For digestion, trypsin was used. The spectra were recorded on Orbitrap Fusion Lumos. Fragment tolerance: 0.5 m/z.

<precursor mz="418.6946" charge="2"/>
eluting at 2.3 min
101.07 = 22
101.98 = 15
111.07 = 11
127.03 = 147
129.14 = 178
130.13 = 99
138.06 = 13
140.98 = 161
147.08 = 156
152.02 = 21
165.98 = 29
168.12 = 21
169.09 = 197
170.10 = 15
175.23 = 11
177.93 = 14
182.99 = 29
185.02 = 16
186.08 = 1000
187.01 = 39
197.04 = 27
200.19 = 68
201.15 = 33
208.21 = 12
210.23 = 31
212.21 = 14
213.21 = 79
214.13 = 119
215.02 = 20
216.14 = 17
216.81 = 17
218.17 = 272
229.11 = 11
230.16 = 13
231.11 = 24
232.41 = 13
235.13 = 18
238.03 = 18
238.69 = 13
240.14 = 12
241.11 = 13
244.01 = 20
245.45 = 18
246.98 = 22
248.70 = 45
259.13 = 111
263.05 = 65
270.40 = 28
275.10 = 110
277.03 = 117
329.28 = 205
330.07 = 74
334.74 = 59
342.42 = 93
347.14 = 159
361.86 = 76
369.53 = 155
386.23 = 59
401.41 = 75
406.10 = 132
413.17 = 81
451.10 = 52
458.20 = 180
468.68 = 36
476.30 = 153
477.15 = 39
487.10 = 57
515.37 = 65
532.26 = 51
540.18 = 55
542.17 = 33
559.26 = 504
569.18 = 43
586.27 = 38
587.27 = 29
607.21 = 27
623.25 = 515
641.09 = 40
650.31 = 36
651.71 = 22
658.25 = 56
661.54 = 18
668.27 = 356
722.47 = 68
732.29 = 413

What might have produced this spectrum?
NVM[+15.9949]EEAK
Confidence in the match: near certain, 99%

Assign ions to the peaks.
{"y1-H2O": 129.14, "y1": 147.08, "a2": 186.08, "b2-NH3": 197.04, "y2-H2O": 200.19, "b2": 214.13, "y2": 218.17, "y3-H2O": 329.28, "y3": 347.14, "y4-H2O": 458.20, "y4": 476.30, "y4 M+1": 477.15, "y5": 623.25}

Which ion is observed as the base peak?
Assignment for m/z 186.08: a2, i.e. the first 2 residues (NV), charge 1+, minus CO.

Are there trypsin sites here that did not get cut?
No site was missed.

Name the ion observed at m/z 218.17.
The ion at m/z 218.17 is y2, corresponding to the last 2 residues (AK), charge 1+.